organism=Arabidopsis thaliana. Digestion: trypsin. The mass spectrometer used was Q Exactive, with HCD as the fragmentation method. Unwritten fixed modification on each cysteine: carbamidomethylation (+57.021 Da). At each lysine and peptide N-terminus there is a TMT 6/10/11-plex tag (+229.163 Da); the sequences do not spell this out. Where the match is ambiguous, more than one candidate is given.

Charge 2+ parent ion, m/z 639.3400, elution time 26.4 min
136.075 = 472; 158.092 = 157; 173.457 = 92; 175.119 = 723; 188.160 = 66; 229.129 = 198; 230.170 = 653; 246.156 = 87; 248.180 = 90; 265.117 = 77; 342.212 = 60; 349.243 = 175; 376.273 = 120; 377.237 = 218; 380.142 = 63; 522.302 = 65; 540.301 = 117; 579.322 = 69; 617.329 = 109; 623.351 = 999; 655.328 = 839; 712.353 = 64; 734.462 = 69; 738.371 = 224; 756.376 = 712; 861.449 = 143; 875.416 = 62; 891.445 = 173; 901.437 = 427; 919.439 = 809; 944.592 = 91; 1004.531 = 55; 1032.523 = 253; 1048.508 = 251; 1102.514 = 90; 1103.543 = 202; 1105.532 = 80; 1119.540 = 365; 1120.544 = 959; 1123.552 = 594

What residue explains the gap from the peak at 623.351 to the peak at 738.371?
The residue mass of aspartate (D) is 115.027, which matches the gap of 115.020.

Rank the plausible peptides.
FYDTYIAR [secure, 99%]

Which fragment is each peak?
imm(Y) = 136.075, y1-17 = 158.092, y1 = 175.119, y2-17 = 229.129, whole tag = 230.170, y2 = 246.156, int. TY = 265.117, y3-17 = 342.212, a1 = 349.243, b1 = 377.237, int. YDT = 380.142, y4 = 522.302, b2 = 540.301, y5 = 623.351, b3 = 655.328, y6 = 738.371, b4 = 756.376, a5 = 891.445, y7 = 901.437, b5 = 919.439, a6 = 1004.531, b6 = 1032.523

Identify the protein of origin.
Protein FLUORESCENT IN BLUE LIGHT, chloroplastic (FLU, Q940U6), residues 305 to 312.

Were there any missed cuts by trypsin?
Missed cleavages: none.

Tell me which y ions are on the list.
y1, y2, y4, y5, y6 and y7.

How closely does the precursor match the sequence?
The m/z calculates to 639.3400, so the error is 0.0 ppm.